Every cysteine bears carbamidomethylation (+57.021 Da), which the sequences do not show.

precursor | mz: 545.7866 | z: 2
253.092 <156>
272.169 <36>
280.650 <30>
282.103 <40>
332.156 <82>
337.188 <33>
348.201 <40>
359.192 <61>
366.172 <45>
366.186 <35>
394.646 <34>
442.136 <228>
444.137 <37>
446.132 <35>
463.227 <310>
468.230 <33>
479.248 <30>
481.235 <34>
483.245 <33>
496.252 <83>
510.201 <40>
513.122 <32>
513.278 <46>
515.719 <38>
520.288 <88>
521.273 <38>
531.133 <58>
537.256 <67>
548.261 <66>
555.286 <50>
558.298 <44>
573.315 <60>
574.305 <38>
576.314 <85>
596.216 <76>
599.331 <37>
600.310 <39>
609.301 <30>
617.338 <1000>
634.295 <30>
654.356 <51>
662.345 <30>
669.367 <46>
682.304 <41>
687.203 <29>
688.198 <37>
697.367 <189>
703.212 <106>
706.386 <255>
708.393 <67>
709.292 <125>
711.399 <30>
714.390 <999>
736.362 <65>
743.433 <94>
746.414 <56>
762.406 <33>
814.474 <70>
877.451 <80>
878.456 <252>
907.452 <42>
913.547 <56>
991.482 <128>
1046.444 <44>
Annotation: 272.169 (y2), 496.252 (y8++), 520.288 (y4), 599.331 (y5-H2O), 600.310 (y5-NH3), 617.338 (y5), 697.367 (y6-NH3), 714.390 (y6), 877.451 (y7)
Possible identities:
1. VNYPPFTPR | 99%
Calculated monoisotopic mass: 1089.5607 Da
Error: -1.9 ppm
Bond coverage: 6 of 8
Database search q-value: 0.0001

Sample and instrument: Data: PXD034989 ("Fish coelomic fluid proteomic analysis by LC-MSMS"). Proteins were digested with trypsin. MS instrument: timsTOF Pro.